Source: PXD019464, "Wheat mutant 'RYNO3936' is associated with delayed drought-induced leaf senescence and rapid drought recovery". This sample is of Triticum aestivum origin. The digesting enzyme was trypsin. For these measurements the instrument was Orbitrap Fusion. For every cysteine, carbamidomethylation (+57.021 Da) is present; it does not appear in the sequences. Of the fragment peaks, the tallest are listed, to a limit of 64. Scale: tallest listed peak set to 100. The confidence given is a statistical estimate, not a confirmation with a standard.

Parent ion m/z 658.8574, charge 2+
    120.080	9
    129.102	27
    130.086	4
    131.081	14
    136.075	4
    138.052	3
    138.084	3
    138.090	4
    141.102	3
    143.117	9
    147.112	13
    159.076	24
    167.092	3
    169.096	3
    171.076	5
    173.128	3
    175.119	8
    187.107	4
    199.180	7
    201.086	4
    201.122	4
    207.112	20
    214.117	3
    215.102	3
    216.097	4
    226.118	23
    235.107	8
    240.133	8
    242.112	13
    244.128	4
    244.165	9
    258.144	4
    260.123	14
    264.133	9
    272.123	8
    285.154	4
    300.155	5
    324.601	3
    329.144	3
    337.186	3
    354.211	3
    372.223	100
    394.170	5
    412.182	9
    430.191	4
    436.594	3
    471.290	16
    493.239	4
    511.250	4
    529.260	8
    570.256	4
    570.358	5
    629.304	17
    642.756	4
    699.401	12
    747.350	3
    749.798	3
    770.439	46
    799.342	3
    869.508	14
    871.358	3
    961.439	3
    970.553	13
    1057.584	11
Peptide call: SATSTVAEVVPQK 99%
Modified residues: none | Calculated mass: 1315.6983 Da | Precursor error: +1.4 ppm | Cleavages seen: 10 of 12 | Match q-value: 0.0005 | Order not shown by the fragments: S1-A2, P11-Q12
Ion assignments: 129.10 (y1-H2O), 130.09 (y1-NH3), 131.08 (a2), 147.11 (y1), 159.08 (b2), 173.13 (internal TV-CO), 201.09 (internal AE), 201.12 (internal TV), 226.12 (internal PQ), 242.11 (b3-H2O), 258.14 (y2-NH3), 260.12 (b3), 300.16 (internal VAE), 329.14 (b4-H2O), 354.21 (y3-H2O), 372.22 (y3), 430.19 (b5-H2O), 471.29 (y4), 529.26 (b6-H2O), 570.36 (y5), 699.40 (y6), 747.35 (b8), 770.44 (y7), 869.51 (y8), 970.55 (y9), 1057.58 (y10)